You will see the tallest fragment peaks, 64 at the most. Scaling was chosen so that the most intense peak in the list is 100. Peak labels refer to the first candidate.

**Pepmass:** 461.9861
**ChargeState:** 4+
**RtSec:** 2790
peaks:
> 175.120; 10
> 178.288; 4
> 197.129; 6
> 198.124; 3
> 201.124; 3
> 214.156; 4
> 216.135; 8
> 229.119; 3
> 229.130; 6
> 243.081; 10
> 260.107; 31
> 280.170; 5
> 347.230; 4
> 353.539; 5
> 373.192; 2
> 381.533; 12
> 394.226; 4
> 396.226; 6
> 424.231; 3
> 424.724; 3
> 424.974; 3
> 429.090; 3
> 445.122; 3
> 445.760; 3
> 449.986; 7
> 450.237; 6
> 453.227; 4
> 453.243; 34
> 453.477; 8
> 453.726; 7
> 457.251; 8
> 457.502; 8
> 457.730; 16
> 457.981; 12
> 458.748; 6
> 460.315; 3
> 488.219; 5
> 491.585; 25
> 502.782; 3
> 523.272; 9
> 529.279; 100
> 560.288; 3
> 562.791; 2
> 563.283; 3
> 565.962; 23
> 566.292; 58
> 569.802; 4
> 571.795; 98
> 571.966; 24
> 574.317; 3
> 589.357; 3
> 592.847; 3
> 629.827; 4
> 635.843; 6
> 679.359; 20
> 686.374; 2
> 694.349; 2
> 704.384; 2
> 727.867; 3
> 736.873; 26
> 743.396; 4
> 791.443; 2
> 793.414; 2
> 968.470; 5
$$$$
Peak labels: 175.12 = y1; 198.12 = internal SK-H2O; 201.12 = internal ID-CO; 216.14 = internal SK; 229.12 = internal ID; 243.08 = b2-NH3; 260.11 = b2; 280.17 = y4++; 373.19 = b3; 381.53 = y9+++; 394.23 = y6++; 424.23 = y10+++; 450.24 = y7-NH3++; 453.24 = y11+++; 457.73 = p-NH3++++; 457.98 = p-NH3++++ isotope; 458.75 = y7++; 488.22 = b4; 491.59 = y12+++; 523.27 = y8++; 529.28 = y13+++; 562.79 = y9-H2O++; 563.28 = y9-NH3++; 571.80 = y9++; 571.97 = y14+++; 635.84 = y10++; 679.36 = y11++; 727.87 = y12-H2O++; 736.87 = y12++; 793.41 = y13++
Peptide matches:
  MQIDSKPEELDRLDR - near certain, 99%
Modifications: none; Calculated monoisotopic mass: 1843.9098 Da; Matched intensity: 70%; Bonds covered: 11 of 14; Precursor neutral mass: 1843.915 Da; Order taken from the database: L10-D11, R12-D14

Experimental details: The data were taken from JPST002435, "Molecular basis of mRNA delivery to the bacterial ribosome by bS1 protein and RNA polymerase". Sample from Escherichia coli. Digestion: trypsin. MS2 spectra: HCD, acquired on Orbitrap Fusion Lumos.